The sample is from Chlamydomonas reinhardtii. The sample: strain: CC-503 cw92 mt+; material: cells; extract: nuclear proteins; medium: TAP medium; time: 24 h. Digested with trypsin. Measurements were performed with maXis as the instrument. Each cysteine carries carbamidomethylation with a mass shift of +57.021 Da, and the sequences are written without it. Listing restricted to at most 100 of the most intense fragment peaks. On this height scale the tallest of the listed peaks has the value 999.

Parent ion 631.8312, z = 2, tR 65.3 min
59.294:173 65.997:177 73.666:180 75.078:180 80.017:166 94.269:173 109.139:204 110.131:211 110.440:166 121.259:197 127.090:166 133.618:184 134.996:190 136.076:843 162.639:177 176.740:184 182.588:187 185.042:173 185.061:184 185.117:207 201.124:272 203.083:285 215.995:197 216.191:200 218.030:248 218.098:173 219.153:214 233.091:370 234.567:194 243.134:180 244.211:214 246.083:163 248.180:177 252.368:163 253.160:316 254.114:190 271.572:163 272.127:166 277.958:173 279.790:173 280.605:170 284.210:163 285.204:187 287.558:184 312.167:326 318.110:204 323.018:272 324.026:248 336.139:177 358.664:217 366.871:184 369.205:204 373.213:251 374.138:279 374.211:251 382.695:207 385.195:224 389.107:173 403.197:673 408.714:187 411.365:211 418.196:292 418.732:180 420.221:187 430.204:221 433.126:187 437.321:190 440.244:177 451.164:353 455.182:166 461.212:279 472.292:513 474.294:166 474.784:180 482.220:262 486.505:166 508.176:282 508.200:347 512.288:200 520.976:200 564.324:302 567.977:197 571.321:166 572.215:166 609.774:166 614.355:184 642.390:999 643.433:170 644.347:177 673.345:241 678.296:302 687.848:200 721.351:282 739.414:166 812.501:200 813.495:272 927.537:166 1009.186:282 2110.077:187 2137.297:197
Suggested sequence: (+42.01)-MYNGIGLVTPR, 0.99
Formula: C56H91N15O16S
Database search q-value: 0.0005
Protein match: Uncharacterized protein (CHLRE_09g409200v5, A0A2K3DFH0)
Taxon: Chlamydomonas reinhardtii
Measured neutral mass: 1261.648 Da
Fragment matches: 642.390 y6 | 136.076 immonium Y | 472.292 y4 | 451.164 b3 | 678.296 b6 | 508.176 b4 | 373.213 y3 | 812.501 y8